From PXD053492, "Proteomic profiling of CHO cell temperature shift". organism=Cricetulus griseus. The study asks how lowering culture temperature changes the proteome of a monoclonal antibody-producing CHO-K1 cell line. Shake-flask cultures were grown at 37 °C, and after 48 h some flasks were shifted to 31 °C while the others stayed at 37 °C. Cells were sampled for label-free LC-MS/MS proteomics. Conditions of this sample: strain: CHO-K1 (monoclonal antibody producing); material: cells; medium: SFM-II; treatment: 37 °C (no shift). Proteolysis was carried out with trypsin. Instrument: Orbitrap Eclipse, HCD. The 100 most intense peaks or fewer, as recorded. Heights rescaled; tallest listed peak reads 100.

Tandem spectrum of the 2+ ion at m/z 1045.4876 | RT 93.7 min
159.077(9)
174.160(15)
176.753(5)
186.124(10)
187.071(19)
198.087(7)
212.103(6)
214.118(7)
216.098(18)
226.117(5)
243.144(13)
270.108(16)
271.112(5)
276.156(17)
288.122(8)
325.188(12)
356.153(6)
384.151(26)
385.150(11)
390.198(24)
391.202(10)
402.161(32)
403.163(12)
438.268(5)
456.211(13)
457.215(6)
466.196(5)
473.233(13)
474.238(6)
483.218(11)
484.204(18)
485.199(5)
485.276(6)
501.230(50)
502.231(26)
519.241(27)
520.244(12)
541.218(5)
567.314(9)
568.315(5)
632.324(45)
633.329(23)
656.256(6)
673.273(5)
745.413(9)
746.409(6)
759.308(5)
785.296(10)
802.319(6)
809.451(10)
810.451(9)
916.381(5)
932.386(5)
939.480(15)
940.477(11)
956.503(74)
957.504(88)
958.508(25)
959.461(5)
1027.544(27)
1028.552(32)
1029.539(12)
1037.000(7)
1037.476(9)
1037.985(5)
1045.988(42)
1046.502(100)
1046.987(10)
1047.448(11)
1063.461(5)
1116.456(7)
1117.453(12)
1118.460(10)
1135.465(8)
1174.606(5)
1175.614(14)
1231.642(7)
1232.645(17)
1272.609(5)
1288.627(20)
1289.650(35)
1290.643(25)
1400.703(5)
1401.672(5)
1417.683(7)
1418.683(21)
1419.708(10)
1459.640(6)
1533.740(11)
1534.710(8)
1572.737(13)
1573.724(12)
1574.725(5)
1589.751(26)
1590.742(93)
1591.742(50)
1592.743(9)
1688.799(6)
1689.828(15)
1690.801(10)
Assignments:
  159.077 a2
  186.124 internal NV-CO
  187.071 b2
  198.087 internal TN-H2O
  212.103 internal PN
  214.118 internal NV
  216.098 internal TN
  243.144 internal NK
  270.108 b3-H2O
  271.112 b3-H2O 13C
  276.156 y2
  288.122 b3
  325.188 internal PNI
  384.151 b4-H2O
  385.150 b4-H2O 13C
  390.198 y3
  391.202 y3 13C
  402.161 b4
  403.163 b4 13C
  438.268 internal PNIL
  473.233 a5
  474.238 a5 13C
  483.218 b5-H2O
  484.204 b5-NH3
  501.230 b5
  502.231 b5 13C
  519.241 y4
  520.244 y4 13C
  541.218 b6-NH3
  567.314 internal PNILE
  568.315 internal PNILE 13C
  632.324 y5
  633.329 y5 13C
  656.256 b7-NH3
  673.273 b7
  745.413 y6
  785.296 b8-NH3
  802.319 b8
  916.381 b10
  939.480 y8-NH3
  940.477 y8-NH3 13C
  956.503 y8
  957.504 y8 13C
  958.508 y8 13C2
  1027.544 y9
  1028.552 y9 13C
  1116.456 b12-H2O
  1117.453 b12-NH3
  1118.460 b12-NH3 13C
  1174.606 y10
  1231.642 y11
  1288.627 y12
  1417.683 y13
  1572.737 y15-NH3
  1589.751 y15
  1688.799 y16
Assignment: DATNVGDEGGFAPNILENKE
Posterior probability: 0.99
Could also be: nothing close
Modifications: none | Chemical formula: C88H136N24O35 | Monoisotopic mass: 2088.9600 Da | Error: +0.3 ppm | Explained intensity: 58% | Bond coverage: 15 of 19 | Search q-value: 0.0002 | Neutral mass: 2088.961 Da | Stretches of unproven order: D1-A2, G6-D7, P13-N14, K19-E20